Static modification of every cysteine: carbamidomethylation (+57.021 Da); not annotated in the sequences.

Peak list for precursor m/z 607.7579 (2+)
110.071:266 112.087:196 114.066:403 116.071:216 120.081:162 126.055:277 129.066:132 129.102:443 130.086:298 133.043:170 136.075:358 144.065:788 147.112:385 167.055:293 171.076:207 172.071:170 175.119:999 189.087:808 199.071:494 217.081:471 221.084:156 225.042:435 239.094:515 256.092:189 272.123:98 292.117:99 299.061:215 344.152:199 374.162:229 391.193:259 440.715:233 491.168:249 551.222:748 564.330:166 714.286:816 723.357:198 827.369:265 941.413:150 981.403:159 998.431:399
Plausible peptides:
* DTGNLYCTDR, 0.99
Mods: only the fixed ones | Molecular formula: C48H75N15O20S | Calculated monoisotopic mass: 1213.5034 Da | Cleavages seen: 7 of 9 | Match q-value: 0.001 | From protein: Desmocollin 2 (Dsc2, D3ZJR7) | Residues: 191-200 | Neutral mass: 1213.501 Da | Residues the ladder does not order: D1-T2, T8-D9
Peak assignments:
175.119  y1
391.193  y3
551.222  y4
714.286  y5
827.369  y6
941.413  y7
998.431  y8
217.081  b2
374.162  y3-NH3
981.403  y8-NH3
199.071  b2-H2O
256.092  b3-H2O
189.087  a2
172.071  internal GN
112.087  immonium R-NH3
133.043  immonium C(cam)
136.075  immonium Y

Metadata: Sample source (organism): Rattus norvegicus. Digestion: trypsin.